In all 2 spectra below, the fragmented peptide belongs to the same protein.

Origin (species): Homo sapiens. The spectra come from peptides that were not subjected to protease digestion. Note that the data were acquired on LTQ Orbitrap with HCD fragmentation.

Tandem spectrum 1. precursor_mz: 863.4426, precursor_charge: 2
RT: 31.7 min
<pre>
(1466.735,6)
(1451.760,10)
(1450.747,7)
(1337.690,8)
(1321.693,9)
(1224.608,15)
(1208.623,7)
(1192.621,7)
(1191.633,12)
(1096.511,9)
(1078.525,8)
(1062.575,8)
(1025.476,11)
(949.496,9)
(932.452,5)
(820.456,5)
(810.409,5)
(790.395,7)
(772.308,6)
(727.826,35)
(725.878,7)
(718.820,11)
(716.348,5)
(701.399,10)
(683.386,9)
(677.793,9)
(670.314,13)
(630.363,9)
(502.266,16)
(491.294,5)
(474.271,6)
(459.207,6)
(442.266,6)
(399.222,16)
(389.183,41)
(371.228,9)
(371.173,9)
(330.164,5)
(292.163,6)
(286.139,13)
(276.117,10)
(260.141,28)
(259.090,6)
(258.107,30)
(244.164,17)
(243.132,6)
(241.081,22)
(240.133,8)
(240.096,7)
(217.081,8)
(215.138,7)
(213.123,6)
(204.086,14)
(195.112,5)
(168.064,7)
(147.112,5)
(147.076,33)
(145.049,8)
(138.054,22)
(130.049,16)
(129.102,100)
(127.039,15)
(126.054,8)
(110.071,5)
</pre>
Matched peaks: 147.076 (y(1)); 276.117 (y(2)); 1025.476 (y(8)); 1096.511 (y(9)); 1224.608 (y(10)); 1337.690 (y(11)); 1466.735 (y(12)); 260.141 (b(2)); 389.183 (b(3)); 502.266 (b(4)); 630.363 (b(5)); 701.399 (b(6)); 1208.623 (b(10)); 1450.747 (b(12)); 725.878 (b(12)++); 790.395 (b(13)++); 130.049 (y(1)-NH3); 258.107 (y(2)-H2O); 259.090 (y(2)-NH3); 371.173 (b(3)-H2O); 683.386 (b(6)-H2O); 474.271 (a(4)); 215.138 (EL-CO internal); 217.081 (SE internal); 243.132 (EL internal); 292.163 (YK internal); 330.164 (SEL internal); 371.228 (KEL internal); 442.266 (ELKA internal); 459.207 (SELE internal); 491.294 (KAYK internal); 1451.760 (b(12) 13C)
Match: MKELKAYKSELEEQ
Confidence in the match: very high, 99%

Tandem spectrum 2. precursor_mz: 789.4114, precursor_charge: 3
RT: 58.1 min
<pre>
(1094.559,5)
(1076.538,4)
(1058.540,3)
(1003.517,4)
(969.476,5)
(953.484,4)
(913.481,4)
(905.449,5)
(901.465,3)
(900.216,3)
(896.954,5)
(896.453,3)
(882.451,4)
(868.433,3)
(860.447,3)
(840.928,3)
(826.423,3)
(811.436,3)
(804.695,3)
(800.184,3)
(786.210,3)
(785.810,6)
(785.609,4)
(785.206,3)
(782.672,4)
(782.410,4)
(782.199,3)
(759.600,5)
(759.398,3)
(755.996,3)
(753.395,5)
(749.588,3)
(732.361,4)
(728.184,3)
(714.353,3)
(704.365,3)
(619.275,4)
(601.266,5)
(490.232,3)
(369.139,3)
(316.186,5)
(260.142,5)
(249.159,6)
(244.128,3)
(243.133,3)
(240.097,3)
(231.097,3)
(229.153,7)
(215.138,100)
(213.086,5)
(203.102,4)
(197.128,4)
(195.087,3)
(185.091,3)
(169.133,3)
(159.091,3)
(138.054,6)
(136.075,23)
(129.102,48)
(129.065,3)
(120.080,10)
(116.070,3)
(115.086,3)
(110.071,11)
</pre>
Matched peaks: 215.138 (y(2)); 316.186 (y(3)); 231.097 (b(2)); 490.232 (b(4)); 619.275 (b(5)); 732.361 (b(6)); 860.447 (b(7)); 1094.559 (b(9)); 840.928 (b(14)++); 905.449 (b(15)++); 969.476 (b(16)++); 1076.538 (b(18)++); 197.128 (y(2)-H2O); 213.086 (b(2)-H2O); 601.266 (b(5)-H2O); 714.353 (b(6)-H2O); 913.481 (b(8)-H2O); 896.453 (b(15)-H2O++); 203.102 (a(2)); 704.365 (a(6)); 243.133 (EL internal); 260.142 (MK internal); 136.075 (immonium Y); 896.954 (b(15)-H2O++ 13C)
Match: ETMKELKAYKSELEEQLTPV
Confidence in the match: very high, 99%

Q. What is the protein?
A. Apolipoprotein E (APOE, P02649).

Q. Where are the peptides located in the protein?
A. ETMKELKAYKSELEEQLTPV (84-103), MKELKAYKSELEEQ (86-99).

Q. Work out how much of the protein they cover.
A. 20 of its 317 residues (6%).